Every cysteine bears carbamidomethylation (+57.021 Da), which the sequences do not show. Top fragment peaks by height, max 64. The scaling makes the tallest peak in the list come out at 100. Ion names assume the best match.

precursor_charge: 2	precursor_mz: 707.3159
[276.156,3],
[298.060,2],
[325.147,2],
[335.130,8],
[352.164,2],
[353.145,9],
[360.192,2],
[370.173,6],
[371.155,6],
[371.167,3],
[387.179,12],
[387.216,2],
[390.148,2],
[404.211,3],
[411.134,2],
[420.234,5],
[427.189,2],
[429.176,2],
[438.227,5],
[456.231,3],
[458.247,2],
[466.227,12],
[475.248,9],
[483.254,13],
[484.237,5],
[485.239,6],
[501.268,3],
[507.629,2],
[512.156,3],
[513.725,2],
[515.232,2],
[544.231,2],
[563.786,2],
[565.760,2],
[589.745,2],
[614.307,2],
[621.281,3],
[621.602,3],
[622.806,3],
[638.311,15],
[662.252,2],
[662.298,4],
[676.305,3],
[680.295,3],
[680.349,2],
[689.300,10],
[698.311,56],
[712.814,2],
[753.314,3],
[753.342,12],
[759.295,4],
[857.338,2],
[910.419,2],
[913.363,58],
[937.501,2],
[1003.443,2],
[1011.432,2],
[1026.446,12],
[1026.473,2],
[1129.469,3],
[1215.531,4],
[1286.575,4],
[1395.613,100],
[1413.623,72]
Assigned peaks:
276.156,y2
370.173,b4-H2O
371.155,b4-NH3
387.179,y3-NH3
404.211,y3
475.248,y4
483.254,b5-H2O
484.237,b5-NH3
501.268,b5
513.725,y8^2+
621.281,y5-NH3
638.311,y5
698.311,parent-H2O^2+
753.342,y6
759.295,b7-NH3
913.363,y7
1026.446,y8
1413.623,parent
Interpretation: QASTICDYAQEK (very high, 99%)
Mass error: -4.9 ppm
Bonds covered: 7 of 11
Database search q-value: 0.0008
Measured neutral mass: 1412.617 Da
Cleavage: one end was not made by the enzyme
Order taken from the database: Q1-T4, E11-K12

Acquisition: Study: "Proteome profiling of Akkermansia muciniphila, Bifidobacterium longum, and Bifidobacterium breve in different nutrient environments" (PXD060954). Sample origin: Akkermansia muciniphila ATCC BAA-835. Sample details: strain: ATCC BAA-835; treatment: monoculture; medium: BHI base medium; material: cell pellet; time: 24 h. Digestion enzyme: trypsin. The instrument was timsTOF Pro.